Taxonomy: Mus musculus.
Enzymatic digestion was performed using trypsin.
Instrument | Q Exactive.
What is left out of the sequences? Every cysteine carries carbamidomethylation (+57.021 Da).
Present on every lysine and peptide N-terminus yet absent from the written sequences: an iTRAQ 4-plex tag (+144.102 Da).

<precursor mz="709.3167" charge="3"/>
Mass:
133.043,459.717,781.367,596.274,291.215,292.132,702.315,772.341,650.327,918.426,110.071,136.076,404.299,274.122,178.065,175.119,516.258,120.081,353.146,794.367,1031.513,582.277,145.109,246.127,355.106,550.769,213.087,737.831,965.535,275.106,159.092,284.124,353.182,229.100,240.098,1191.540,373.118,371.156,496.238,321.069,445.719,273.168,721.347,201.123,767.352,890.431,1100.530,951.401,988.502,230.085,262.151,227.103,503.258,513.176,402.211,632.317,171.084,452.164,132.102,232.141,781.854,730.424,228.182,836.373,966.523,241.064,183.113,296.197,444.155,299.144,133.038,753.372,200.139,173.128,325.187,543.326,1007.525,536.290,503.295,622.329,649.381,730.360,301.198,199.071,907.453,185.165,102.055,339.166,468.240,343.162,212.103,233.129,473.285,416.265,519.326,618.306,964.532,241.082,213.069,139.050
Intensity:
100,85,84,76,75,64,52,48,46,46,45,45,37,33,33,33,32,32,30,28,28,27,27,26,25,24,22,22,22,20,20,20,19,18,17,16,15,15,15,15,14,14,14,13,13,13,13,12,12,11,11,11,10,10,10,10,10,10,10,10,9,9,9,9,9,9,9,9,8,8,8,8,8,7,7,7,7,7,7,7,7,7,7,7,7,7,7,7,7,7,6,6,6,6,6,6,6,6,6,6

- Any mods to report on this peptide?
  The answer is no.

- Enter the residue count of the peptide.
  Peptide length = 16 residues.

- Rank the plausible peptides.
    QETFMHLCPDASLCCL - 0.99

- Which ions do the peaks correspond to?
  132.102 = y1; 292.132 = y2; 452.164 = y3; 273.168 = b1; 402.211 = b2; 503.258 = b3; 650.327 = b4; 781.367 = b5; 918.426 = b6; 459.717 = b6^2; 1031.513 = b7; 516.258 = b7^2; 1191.540 = b8; 596.274 = b8^2; 702.315 = b10^2; 737.831 = b11^2; 274.122 = y2-18; 632.317 = b4-18; 772.341 = b12-18^2; 622.329 = a4; 753.372 = a5; 890.431 = a6; 284.124 = internal PDA; 371.156 = internal PDAS; 373.118 = internal CPD; 444.155 = internal CPDA; 102.055 = immonium E; 110.071 = immonium H; 120.081 = immonium F; 133.043 = immonium C(cam); 145.109 = tag ion

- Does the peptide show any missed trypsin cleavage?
  No.